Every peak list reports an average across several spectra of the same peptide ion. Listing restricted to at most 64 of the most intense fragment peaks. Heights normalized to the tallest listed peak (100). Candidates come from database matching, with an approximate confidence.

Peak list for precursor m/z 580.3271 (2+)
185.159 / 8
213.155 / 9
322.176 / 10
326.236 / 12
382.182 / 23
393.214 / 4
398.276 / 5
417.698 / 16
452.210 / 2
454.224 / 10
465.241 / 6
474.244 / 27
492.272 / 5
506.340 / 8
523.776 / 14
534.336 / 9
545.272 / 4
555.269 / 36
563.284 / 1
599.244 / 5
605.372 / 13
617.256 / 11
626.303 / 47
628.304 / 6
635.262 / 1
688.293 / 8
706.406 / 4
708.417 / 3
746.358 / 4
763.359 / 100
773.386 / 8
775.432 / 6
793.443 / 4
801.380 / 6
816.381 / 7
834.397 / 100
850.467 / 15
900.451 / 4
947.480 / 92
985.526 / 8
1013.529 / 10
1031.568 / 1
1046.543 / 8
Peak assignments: {"y8": 834.397, "y7": 763.359, "y9": 947.480, "y6": 626.303, "y5": 555.269, "y9 2+": 474.244, "y7 2+": 382.182, "y8 2+": 417.698, "b9": 850.467, "y10 2+": 523.776, "b6": 605.372, "b3": 326.236, "b10": 1013.529, "y4": 454.224, "b2": 213.155, "b5": 534.336, "y10": 1046.543, "a10": 985.526, "a2": 185.159, "a5": 506.340, "y8-H2O": 816.381, "b8-H2O": 775.432, "y9-H2O 2+": 465.241, "b8": 793.443, "internal LAHA": 393.214, "b7": 706.406}
Peptide matches: {"LVLAHATSGYK": "99%"}
Calculated monoisotopic mass: 1158.6397 Da; Order not fixed by the main ion series: none

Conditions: Source species: Zea mays. Ion dissociation was performed by CID.